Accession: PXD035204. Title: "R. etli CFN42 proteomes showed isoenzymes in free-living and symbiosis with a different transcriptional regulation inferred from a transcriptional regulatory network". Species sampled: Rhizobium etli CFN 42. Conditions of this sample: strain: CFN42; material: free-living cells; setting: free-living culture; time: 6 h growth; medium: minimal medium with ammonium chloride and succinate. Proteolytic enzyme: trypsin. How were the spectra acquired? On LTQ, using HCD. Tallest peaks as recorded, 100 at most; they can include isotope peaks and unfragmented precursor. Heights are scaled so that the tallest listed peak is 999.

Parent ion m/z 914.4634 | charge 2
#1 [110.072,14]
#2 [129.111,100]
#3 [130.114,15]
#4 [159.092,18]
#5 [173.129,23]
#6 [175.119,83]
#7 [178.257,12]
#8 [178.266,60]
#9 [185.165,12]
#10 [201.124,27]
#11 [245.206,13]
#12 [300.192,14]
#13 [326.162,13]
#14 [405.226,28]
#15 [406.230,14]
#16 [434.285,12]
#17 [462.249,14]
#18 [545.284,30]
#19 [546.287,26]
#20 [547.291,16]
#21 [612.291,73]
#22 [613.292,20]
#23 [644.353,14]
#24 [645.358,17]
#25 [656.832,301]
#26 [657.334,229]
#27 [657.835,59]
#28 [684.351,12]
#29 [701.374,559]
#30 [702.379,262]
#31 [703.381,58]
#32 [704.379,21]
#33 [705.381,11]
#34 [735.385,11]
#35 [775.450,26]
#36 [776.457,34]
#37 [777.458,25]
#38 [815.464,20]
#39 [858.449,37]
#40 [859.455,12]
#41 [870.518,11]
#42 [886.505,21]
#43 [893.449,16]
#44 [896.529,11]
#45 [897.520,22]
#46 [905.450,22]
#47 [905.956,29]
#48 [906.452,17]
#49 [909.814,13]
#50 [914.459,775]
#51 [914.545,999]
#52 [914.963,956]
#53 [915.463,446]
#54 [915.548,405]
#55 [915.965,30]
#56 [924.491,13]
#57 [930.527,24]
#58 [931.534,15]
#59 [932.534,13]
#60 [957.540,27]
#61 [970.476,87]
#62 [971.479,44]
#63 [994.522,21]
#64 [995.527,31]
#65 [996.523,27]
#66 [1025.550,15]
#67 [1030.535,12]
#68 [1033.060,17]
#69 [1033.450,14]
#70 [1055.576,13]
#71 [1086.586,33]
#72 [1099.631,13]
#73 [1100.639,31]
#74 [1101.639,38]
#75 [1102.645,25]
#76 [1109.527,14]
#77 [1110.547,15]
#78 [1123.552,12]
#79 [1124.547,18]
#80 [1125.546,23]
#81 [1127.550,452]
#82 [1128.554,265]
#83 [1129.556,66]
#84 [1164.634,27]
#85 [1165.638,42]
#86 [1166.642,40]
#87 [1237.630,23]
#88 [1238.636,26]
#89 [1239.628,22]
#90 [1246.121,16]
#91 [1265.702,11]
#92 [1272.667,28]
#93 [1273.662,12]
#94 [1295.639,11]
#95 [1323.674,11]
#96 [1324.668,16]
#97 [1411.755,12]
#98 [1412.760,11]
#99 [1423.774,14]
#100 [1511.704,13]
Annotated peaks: 159.092 imm(W) | 173.129 a(2) | 175.119 y(1) | 201.124 b(2) | 300.192 b(3) | 656.832 y(11)^2 | 657.334 y(11)^2 iso1 | 657.835 y(11)^2 iso2 | 684.351 y(6)-17 | 701.374 y(6) | 702.379 y(6) iso1 | 703.381 y(6) iso2 | 704.379 y(6) iso3 | 858.449 b(7) | 859.455 b(7) iso1 | 905.450 prec-18^2 | 905.956 prec-17^2 | 906.452 prec-17^2 iso1 | 914.459 prec^2 | 914.963 prec^2 iso1 | 915.463 prec^2 iso2 | 915.965 prec^2 iso3 | 970.476 y(9) | 971.479 y(9) iso1 | 1127.550 b(10) | 1128.554 b(10) iso1 | 1129.556 b(10) iso2 | 1295.639 y(11)-17 | 1323.674 b(12) | 1324.668 b(12) iso1 | 1511.704 y(13)-17
Hits: {"SIVTDWRPGDPVWSGR": "90%"}
Modified residues: none; Precursor error: +3.2 ppm; Bond coverage: 7 of 15; Species: Rhizobium etli; Order not shown by the fragments: S1-I2, T4-D5, W6-R7, P8-D10, P11-V12, W13-G15